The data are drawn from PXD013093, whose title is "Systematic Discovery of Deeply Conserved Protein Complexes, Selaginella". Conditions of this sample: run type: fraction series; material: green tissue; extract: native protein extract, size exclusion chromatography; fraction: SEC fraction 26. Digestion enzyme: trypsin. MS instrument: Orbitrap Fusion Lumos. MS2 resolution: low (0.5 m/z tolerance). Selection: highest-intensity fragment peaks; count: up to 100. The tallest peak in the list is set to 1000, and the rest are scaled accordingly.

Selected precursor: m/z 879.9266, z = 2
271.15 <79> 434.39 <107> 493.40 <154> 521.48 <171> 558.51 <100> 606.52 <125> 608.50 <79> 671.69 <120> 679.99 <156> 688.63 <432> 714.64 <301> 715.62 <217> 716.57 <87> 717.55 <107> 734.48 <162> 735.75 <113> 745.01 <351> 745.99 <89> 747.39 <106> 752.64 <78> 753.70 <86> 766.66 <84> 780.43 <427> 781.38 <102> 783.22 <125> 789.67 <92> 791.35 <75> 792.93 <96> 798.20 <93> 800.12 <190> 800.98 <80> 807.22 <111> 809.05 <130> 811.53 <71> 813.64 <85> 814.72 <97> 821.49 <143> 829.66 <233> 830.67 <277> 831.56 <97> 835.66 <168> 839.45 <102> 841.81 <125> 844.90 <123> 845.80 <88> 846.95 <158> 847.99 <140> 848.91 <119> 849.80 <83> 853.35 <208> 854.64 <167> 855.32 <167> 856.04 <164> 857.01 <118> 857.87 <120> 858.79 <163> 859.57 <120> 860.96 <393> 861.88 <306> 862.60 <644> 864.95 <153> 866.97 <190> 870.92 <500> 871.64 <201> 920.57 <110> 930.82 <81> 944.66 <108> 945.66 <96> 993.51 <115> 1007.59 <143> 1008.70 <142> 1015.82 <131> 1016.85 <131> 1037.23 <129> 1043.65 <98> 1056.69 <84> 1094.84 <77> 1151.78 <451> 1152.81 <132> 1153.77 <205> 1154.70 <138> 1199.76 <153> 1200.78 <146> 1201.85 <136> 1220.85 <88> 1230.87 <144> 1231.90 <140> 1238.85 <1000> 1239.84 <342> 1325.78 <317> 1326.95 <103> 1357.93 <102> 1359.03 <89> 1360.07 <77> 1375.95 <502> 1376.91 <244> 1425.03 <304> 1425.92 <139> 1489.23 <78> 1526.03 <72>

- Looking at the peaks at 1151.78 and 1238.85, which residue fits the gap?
  The gap amounts to 87.07; the matching residue is serine (S) at residue mass 87.03.

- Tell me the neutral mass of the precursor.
  Applying (m/z − 1.00728) × 2 yields 1757.839 Da.

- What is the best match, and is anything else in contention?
  AAQIHSGSSWQGDVTSK
Estimated confidence: 99%

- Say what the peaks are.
  y4 434.39; y6 606.52; y8 920.57; y10 1094.84; y11 1151.78; y12 1238.85; y13 1375.95; y13(2+) 688.63; y14(2+) 745.01; y15(2+) 809.05; b5 521.48; b6 608.50; b8 752.64; b11 1153.77; b13 1325.78; b14 1425.03; b15 1526.03; y7-NH3 717.55; a9 811.53; y7 or b8-H2O 734.48; y9 or b10-H2O 1007.59; precursor-H2O(2+) 870.92; y11 M+1 1152.81; b11 M+1 1154.70; y12 M+1 1239.84; b13 M+1 1326.95; y13 M+1 1376.91; b14 M+1 1425.92

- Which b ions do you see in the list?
  b5, b6, b8, b11, b13, b14 and b15.